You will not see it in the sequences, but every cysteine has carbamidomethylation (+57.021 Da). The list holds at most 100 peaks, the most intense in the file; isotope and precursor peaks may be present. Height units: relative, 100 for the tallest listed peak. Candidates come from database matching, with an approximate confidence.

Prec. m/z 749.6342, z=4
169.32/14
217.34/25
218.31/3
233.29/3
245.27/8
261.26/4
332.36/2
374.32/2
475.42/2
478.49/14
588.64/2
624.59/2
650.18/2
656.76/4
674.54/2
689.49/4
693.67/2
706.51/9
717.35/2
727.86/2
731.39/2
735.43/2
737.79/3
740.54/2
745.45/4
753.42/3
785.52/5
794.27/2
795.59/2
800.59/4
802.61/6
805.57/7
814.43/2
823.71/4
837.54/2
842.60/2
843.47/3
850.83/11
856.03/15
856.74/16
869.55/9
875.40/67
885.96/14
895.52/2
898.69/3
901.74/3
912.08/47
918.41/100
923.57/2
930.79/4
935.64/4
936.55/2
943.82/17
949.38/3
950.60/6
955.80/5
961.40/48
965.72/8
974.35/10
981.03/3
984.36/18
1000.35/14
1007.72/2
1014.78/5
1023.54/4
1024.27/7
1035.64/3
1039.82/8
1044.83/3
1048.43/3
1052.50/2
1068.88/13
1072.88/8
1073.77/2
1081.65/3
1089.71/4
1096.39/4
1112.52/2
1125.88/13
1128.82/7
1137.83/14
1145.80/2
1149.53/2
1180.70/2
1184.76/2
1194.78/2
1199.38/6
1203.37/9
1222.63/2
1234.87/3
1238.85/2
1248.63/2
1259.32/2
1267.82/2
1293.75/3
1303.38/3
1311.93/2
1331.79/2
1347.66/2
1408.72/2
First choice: IMEGPAFNHLDAPVVRVTGADVPMPYAK
Certainty: 99%
Mods: none | Formula: C135H211N35O38S2 | Theoretical neutral mass: 2994.5096 Da | Backbone bonds with an ion: 15 of 27 | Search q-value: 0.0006 | From protein: Pyruvate dehydrogenase E1 component subunit beta (PDHB, A0A6J0TU79) | Species: Pogona vitticeps | Residues whose order the peaks leave open: P13-D21, P23-M24, P25-K28
Ion assignments: 217.34 -> a2 | 245.27 -> b2 | 374.32 -> b3 | 478.49 -> y4 | 689.49 -> y6-NH3 | 706.51 -> y6 | 805.57 -> y7 | 843.47 -> b8-NH3 | 850.83 -> y16++ | 856.03 -> y24+++ | 885.96 -> y17++ | 912.08 -> y26-H2O+++ | 943.82 -> y18++ | 961.40 -> y27+++ | 1000.35 -> y19++ | 1068.88 -> y20++ | 1096.39 -> b21++ | 1125.88 -> y21++ | 1145.80 -> b22++ | 1199.38 -> y22++ | 1234.87 -> y23++

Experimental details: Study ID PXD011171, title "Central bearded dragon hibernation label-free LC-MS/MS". The origin of the sample is Pogona vitticeps. Enzyme used for proteolysis: trypsin. Instrument used: Orbitrap Fusion Lumos. Fragment m/z values are accurate only to about 0.5.